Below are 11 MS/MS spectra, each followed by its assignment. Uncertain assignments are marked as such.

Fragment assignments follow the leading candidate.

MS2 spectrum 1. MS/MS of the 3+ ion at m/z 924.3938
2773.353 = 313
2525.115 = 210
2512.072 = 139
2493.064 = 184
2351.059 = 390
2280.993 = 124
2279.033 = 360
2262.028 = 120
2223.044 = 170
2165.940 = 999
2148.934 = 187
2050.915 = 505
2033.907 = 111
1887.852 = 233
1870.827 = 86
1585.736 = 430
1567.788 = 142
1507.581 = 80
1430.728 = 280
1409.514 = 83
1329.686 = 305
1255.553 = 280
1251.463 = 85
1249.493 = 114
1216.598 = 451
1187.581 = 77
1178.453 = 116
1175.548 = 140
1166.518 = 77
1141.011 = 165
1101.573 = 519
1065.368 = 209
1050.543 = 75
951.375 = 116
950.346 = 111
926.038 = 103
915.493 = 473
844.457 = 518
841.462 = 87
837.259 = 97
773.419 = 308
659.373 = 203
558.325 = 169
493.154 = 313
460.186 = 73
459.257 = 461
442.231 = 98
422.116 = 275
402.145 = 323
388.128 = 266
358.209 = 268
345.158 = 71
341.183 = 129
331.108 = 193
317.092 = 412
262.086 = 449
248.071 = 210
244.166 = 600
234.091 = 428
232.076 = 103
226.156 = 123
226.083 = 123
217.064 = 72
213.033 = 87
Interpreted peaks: none made
Proposed sequence: no confident match

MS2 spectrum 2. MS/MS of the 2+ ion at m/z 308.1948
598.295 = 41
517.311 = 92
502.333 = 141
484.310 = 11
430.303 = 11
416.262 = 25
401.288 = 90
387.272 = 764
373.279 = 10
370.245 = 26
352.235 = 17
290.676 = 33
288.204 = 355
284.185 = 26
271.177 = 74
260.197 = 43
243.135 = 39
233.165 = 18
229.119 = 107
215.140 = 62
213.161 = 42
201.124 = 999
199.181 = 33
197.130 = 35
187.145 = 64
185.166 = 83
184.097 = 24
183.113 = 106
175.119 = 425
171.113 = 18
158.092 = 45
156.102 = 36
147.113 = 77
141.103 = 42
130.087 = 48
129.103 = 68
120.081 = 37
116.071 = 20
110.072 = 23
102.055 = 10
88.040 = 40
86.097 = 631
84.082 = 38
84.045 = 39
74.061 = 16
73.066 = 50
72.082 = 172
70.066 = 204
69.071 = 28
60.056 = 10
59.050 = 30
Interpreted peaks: none made
Proposed sequence: no peptide assigned

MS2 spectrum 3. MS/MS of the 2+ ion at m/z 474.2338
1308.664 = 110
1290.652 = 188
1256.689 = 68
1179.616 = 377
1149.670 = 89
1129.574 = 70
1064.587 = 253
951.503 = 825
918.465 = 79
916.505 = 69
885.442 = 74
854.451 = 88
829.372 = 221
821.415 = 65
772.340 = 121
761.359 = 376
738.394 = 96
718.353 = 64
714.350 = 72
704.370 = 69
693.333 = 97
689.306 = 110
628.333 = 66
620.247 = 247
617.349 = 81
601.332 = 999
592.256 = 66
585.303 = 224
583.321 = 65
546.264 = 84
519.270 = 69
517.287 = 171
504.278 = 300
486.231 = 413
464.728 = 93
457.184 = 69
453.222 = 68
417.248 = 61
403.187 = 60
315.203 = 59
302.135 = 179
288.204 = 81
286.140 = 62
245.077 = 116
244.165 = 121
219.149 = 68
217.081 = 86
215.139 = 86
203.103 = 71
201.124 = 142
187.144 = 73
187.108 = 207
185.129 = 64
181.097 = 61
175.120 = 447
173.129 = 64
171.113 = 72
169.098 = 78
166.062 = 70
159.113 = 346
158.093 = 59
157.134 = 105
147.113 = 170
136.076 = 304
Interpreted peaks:
- y1-NH3+, 158.093
- a2+, 159.113
- b2-H2O+, 169.098
- y1+, 175.120
- b2+, 187.108
- b3+, 302.135
- y4+, 517.287
- y6+, 761.359
Proposed sequence: SVDEVWGR, 45% / another sequence or form, 55%

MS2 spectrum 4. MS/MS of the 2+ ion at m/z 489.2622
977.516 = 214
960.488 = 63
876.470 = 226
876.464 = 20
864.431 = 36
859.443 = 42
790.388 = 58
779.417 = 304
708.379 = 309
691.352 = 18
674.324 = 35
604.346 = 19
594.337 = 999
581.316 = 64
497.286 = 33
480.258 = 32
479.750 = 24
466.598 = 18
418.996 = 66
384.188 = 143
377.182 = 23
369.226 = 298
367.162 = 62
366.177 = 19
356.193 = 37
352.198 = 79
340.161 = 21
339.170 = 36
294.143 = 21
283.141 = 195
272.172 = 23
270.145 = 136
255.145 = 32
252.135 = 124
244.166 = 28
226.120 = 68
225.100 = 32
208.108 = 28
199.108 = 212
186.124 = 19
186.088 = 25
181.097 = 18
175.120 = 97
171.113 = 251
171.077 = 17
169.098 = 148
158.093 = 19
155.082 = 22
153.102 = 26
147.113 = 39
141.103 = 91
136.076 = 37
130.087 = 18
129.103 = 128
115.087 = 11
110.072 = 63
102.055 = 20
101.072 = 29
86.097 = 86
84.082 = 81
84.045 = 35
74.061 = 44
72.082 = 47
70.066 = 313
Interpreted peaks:
- Imm-P, 70.066
- Imm-V, 72.082
- a1+, 74.061
- Imm-E-H2O, 84.045
- Imm-E, 102.055
- Imm-H, 110.072
- y1-NH3+, 158.093
- a2+, 171.113
- y1+, 175.120
- b2-H2O+, 181.097
- b2+, 199.108
- b3-H2O+, 252.135
- b3+, 270.145
- internal EHV, 366.177
- precursor-H2O++, 480.258
- y6-NH3+, 691.352
- y6+, 708.379
- y7+, 779.417
- y8-NH3+, 859.443
- y8+, 876.470
- precursor+, 977.516
Proposed sequence: TPAPEHVAR, 60% / another sequence or form, 40%

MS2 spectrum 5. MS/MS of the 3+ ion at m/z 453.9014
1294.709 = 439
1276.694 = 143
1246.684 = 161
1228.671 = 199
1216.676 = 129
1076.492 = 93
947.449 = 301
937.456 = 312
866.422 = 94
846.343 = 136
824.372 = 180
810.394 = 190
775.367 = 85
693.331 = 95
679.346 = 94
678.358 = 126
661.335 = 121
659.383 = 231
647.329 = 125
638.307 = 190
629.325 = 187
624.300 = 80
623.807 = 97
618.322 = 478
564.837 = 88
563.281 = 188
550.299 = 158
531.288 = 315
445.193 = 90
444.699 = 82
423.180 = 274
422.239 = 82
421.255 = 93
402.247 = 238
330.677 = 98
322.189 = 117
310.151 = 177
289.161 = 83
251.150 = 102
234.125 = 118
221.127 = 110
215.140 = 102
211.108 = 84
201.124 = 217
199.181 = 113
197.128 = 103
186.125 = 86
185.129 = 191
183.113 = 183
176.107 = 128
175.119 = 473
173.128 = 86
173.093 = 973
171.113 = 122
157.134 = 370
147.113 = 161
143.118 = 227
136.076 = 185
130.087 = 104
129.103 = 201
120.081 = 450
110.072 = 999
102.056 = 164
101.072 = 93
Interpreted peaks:
- Imm-H, 110.072
- b2+, 173.093
- y1+, 175.119
- internal ALH, 322.189
- y7+, 824.372
- y8+, 937.456
Proposed sequence: TALHLAC(+57.02)AIM(+15.99)SR, 30% / LADLEC(+57.02)ALQQAK, 5% / another sequence or form, 65%
More than one sequence is compatible with the scan.

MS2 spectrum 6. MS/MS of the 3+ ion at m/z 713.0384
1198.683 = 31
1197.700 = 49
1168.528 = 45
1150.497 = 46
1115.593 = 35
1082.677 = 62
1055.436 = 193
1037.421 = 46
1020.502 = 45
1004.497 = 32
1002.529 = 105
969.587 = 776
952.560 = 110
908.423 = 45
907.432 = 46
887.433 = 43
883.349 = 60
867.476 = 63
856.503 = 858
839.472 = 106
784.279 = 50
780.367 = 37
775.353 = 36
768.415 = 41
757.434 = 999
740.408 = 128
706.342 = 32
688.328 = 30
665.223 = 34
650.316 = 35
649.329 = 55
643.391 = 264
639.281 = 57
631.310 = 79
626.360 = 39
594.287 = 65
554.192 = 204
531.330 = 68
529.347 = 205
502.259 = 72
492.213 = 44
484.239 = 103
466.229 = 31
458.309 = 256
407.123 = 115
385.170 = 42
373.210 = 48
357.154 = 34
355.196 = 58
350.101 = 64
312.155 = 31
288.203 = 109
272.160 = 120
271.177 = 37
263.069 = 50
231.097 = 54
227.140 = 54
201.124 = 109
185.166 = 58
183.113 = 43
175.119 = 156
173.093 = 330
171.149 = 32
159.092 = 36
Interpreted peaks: none made
Proposed sequence: unidentified

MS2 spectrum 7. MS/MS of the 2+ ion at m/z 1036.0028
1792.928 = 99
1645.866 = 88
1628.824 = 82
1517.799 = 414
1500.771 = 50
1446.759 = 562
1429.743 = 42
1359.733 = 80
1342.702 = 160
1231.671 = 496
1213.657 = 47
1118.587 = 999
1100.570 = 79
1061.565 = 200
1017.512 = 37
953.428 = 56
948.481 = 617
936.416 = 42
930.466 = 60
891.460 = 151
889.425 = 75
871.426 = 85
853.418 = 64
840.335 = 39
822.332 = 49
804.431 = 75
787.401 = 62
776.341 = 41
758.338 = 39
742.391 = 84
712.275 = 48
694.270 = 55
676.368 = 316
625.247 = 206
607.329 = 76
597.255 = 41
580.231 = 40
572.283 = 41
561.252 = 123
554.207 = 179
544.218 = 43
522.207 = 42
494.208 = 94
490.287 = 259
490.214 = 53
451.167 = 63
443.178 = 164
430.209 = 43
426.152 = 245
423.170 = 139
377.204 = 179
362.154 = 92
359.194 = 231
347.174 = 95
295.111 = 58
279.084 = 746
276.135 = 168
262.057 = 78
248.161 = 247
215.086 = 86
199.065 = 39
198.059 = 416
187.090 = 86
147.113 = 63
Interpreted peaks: none made
Proposed sequence: no reliable match

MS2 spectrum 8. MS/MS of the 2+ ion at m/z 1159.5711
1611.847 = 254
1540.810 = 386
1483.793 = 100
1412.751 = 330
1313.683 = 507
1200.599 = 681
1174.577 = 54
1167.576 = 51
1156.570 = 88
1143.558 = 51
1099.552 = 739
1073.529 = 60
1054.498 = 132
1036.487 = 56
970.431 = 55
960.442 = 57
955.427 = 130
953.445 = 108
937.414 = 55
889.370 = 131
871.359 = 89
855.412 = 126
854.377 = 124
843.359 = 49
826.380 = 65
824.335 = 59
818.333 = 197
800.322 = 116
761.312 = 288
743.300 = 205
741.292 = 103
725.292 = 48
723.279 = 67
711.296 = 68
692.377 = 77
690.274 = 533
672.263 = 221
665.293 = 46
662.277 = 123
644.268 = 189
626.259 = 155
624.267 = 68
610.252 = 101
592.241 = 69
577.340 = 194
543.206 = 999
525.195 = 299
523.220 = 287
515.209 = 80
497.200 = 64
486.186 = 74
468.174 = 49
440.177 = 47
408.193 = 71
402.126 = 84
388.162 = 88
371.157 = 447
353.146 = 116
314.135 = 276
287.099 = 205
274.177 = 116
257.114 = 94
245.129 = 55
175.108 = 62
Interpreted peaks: none made
Proposed sequence: no reliable match

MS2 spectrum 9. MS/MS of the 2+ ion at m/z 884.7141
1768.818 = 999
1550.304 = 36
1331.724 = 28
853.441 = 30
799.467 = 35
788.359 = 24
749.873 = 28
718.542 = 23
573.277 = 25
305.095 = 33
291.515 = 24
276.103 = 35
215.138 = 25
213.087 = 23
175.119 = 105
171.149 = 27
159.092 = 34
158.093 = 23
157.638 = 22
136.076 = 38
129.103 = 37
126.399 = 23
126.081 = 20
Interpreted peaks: none made
Proposed sequence: not identified

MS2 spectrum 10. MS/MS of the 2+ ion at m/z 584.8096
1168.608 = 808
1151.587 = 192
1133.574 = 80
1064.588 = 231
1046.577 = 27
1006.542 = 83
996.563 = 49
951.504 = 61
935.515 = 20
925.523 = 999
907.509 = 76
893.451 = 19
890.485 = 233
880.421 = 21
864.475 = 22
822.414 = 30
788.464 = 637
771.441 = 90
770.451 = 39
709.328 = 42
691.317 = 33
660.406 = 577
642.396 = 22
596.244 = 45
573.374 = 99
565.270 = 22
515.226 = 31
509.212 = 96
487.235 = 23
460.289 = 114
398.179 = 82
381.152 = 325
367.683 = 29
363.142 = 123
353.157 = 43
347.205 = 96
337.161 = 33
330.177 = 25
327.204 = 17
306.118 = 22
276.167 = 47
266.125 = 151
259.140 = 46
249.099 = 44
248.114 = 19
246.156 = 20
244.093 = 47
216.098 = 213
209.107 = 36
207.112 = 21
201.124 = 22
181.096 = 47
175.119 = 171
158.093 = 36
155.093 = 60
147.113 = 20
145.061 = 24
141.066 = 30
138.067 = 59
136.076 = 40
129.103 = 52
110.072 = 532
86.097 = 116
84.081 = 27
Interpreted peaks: none made
Proposed sequence: no peptide assigned

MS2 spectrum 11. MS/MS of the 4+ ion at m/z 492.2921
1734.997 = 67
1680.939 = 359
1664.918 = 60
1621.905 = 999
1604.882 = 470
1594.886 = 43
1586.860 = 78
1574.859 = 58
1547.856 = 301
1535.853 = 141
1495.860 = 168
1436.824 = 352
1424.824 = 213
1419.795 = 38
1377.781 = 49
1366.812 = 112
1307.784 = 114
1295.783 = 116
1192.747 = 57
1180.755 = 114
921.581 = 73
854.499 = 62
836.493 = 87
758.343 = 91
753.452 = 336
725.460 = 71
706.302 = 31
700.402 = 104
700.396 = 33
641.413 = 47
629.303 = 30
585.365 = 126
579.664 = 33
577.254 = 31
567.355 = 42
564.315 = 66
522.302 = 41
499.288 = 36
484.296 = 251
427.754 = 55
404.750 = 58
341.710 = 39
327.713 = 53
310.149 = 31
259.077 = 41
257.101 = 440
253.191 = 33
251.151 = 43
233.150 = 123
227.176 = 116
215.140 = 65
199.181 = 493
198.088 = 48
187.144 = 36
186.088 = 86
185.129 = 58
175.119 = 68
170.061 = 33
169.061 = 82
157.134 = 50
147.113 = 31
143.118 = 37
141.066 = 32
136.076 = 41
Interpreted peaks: none made
Proposed sequence: not identified

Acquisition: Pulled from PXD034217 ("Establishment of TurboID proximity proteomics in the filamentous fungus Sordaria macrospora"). The sample derives from Sordaria macrospora. The study establishes TurboID-based proximity labeling (BioID) in the filamentous fungus Sordaria macrospora, using the STRIPAK complex interactor SCI1 as bait. Four biological replicates of a deletion strain complemented with SCI1-TurboID and four of a control strain expressing free TurboID were biotin-boosted, and biotinylated proteins were affinity-enriched and quantified label-free. Protein cleavage by trypsin. MS/MS acquired on Q Exactive HF. The software merged each recognised isotope cluster into one peak at charge 1.